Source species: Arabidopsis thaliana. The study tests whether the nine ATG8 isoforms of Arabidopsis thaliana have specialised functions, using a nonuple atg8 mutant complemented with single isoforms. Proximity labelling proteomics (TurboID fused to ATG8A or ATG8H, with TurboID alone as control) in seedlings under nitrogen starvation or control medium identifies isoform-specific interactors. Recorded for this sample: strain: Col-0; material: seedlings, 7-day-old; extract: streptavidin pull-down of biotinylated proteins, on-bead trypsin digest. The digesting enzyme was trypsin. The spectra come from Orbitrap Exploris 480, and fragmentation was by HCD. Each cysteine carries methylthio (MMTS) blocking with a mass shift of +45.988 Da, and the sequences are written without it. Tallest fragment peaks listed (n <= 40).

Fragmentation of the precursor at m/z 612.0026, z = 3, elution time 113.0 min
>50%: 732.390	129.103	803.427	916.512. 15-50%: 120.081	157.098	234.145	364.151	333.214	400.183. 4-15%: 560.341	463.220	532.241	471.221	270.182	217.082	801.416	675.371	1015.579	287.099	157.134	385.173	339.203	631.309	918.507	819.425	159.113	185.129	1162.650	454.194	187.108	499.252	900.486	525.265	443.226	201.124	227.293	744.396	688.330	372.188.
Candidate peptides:
1. GVLSVSEFVLAGDNLVSK | confident
PTMs: none
Calculated mass: 1832.9884 Da
Error: -1.3 ppm
Intensity explained: 85%
Cleavages seen: 11 of 17
Fragment ions: y7+ = 732.390, a2+ = 129.103, y8+ = 803.427, y9+ = 916.512, imm(F) = 120.081, b2+ = 157.098, y2+ = 234.145, internal-SEF = 364.151, y3+ = 333.214, internal-GDNL = 400.183, y5+ = 560.341, internal-VSEF = 463.220, b3+ = 270.182, internal-SE = 217.082, b8-H2O+ = 801.416, y6+ = 675.371, y10+ = 1015.579, internal-GDN = 287.099, internal-LA-CO = 157.134, b4-H2O+ = 339.203, b8+ = 819.425, internal-SV-CO = 159.113, internal-LA = 185.129, y11+ = 1162.650, internal-SV = 187.108, b9-H2O+ = 900.486, internal-LS = 201.124